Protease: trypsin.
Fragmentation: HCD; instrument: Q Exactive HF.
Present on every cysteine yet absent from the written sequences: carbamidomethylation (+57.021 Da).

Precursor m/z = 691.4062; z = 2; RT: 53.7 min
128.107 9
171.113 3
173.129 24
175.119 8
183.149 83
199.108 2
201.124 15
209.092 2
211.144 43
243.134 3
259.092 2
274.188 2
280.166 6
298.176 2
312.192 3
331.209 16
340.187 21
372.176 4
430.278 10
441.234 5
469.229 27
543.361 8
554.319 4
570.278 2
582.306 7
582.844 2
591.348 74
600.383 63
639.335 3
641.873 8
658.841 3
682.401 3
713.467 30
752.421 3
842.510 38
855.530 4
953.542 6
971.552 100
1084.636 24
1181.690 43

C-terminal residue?
The residue is arginine (R).

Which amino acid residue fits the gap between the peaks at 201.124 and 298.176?
Observed difference: 97.052. Matching residue: proline (P). Residue mass: 97.053.

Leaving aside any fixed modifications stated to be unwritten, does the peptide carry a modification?
No.

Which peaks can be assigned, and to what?
171.11 int IG | 173.13 a2 | 175.12 y1 | 183.15 int PI-CO | 199.11 int TP | 201.12 b2 | 211.14 int PI | 243.13 int IE | 259.09 int EE | 274.19 y2 | 280.17 b3-H2O | 298.18 b3 | 312.19 int TPI | 331.21 y3 | 340.19 int PIE | 372.18 int IEE | 430.28 y4 | 441.23 int TPIE | 469.23 int PIEE | 543.36 y5 | 591.35 y11 2+ | 600.38 y6 | 639.34 int PIEEIG | 641.87 y12 2+ | 682.40 p-H2O 2+ | 713.47 y7 | 842.51 y8 | 953.54 y9-H2O | 971.55 y9 | 1084.64 y10 | 1181.69 y11

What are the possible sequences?
VTPIEEIGLVGVR - 0.99

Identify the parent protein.
Allophycocyanin alpha chain (apcA, Q01951), residues 101 to 113.